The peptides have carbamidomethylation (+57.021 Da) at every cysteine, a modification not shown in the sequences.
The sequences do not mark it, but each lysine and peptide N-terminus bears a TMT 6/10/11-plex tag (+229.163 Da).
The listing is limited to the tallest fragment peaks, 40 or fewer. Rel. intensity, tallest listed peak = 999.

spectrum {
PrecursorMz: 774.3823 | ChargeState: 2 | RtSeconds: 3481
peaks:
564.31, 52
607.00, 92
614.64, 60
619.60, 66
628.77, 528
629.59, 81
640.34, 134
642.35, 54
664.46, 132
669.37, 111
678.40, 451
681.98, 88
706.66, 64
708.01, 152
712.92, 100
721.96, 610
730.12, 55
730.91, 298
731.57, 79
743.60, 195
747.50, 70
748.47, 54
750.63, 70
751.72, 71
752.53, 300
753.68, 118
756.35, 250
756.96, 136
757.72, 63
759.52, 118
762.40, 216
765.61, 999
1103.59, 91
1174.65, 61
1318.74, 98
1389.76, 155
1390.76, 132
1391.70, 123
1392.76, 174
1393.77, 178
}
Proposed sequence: GQVGGEINVEMDA (confidence 50%); else something unlisted (confidence 50%)
Fragment assignments:
* 564.31 = y5
* 628.77 = b5
* 629.59 = b5 13C
* 678.40 = y6
* 765.61 = prec-H2O^2

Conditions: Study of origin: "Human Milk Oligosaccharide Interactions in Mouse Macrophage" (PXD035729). Species sampled: Mus musculus. Live cells incubated with HMO probes (25 µM, 30 min), UV 365 nm crosslinked, lysed; CuAAC with biotin-PEG4-azide, streptavidin enrichment, on-bead trypsin digestion, TMT labeling, pooled; Orbitrap Fusion/Fusion Lumos LC-MS/MS. Sample conditions: strain: RAW 264.7; material: macrophage cells; extract: streptavidin enrichment of probe-crosslinked proteins. Proteins were subjected to digestion with trypsin. Peptide fragmentation: CID. Expect fragment mass errors of up to 0.5 m/z.